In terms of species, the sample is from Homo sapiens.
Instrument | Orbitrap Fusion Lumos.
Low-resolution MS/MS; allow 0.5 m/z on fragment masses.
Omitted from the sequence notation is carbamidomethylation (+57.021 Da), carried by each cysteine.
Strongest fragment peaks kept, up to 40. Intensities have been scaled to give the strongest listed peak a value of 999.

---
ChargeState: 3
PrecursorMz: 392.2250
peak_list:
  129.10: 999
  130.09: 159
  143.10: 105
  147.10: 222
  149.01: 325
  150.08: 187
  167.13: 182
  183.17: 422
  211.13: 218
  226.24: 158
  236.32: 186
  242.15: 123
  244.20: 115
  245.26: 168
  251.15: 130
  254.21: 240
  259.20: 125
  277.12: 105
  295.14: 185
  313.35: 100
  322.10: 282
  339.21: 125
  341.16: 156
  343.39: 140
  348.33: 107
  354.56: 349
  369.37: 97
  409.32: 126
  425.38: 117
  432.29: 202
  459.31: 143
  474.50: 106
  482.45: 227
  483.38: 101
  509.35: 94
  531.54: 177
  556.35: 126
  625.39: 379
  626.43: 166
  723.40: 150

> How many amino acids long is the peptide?
Residue count: 10.

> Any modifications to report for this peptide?
Yes, modified as follows: phosphorylation on S6.

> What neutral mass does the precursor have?
1173.653 Da, from (m/z − 1.00728) × 3.

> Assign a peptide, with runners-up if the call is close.
IPLKPS(+79.97)PSKK
Chance of being right: 98%

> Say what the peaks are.
129.10: y1-H2O | 147.10: y1 | 183.17: a2 | 211.13: b2 | 354.56: y9^3+ | 459.31: y4 | 531.54: y9^2+ | 625.39: y6-H3PO4 | 626.43: y6-H3PO4 isotope | 723.40: y6

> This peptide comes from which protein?
Phosphatidylinositol 4-phosphate 5-kinase type-1 alpha (PIP5K1A, Q99755), residues 453 to 462 (other genes whose proteins hold it: 1).

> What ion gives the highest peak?
The peak at m/z 129.10 is the ion y1-H2O, which here means the last residue (K), charge 1+ after loss of water.

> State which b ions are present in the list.
b2.

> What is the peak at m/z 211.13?
m/z 211.13 corresponds to b2, i.e. the first 2 residues (IP), charge 1+.